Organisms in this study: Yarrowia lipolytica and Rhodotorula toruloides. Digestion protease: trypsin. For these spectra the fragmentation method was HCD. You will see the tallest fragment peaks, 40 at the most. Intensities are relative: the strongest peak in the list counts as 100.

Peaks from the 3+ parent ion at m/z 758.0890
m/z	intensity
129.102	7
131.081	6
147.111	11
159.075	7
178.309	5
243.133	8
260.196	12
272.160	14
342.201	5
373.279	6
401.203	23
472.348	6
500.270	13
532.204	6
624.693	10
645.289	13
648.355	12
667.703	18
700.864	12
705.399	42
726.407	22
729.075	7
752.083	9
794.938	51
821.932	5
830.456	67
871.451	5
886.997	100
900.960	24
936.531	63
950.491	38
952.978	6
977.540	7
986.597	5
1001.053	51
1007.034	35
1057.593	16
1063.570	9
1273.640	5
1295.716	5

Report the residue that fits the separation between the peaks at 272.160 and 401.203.
Gap 129.043: glutamate (E), residue mass 129.043.

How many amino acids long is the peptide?
It contains 20 residues.

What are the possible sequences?
SALEVIAHRPPEEEIEVLLK - secure

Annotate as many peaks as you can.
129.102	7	y1-H2O
131.081	6	a2
147.111	11	y1
159.075	7	b2
178.309	5	unassigned
243.133	8	int(LE)
260.196	12	y2
272.160	14	b3
342.201	5	int(LEV)
373.279	6	y3
401.203	23	b4
472.348	6	y4
500.270	13	b5
532.204	6	unassigned
624.693	10	unassigned
645.289	13	unassigned
648.355	12	y11^2
667.703	18	y17^3
700.864	12	unassigned
705.399	42	y18^3
726.407	22	y12^2
729.075	7	y19^3
752.083	9	precursor-H2O^3
794.938	51	y13^2
821.932	5	unassigned
830.456	67	y14^2
871.451	5	unassigned
886.997	100	y15^2
900.960	24	b16^2
936.531	63	y16^2
950.491	38	b17^2
952.978	6	unassigned
977.540	7	unassigned
986.597	5	unassigned
1001.053	51	y17^2
1007.034	35	b18^2
1057.593	16	y18^2
1063.570	9	b19^2
1273.640	5	unassigned
1295.716	5	y11